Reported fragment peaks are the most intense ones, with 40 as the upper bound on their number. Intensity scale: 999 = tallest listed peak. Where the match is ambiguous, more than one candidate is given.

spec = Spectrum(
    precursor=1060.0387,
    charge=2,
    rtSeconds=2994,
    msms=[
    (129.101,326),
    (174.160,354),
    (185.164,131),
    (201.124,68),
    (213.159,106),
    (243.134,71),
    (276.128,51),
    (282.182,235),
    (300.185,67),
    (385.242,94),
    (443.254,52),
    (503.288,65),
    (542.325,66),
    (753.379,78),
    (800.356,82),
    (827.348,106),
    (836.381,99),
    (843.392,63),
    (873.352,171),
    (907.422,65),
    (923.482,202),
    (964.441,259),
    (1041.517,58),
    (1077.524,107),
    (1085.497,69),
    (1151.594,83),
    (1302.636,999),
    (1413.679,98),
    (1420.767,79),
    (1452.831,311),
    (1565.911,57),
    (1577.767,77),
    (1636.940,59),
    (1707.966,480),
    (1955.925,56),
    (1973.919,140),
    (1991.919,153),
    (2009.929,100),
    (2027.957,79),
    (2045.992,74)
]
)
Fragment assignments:
503.29 → y5
836.38 → y8
907.42 → y9
964.44 → y10
1077.52 → y11
1302.64 → y13
1577.77 → y15
201.12 → b2
542.33 → b5
129.10 → y1-H2O
1413.68 → y14-NH3
282.18 → b3-H2O
1955.93 → b19-NH3
Proposed peptide: VTVIEFQPQIGASMDGEVAK, probability 90%
PTMs: none
Molecular formula: C93H151N23O31S
Theoretical neutral mass: 2118.0667 Da
Backbone bonds with an ion: 8 of 19
Measured neutral mass: 2118.063 Da
Order not fixed by the main ion series: V1-T2, V3-E5, F6-Q7, P8-Q9, S13-D15, G16-K20

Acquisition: The proteins had been digested by trypsin.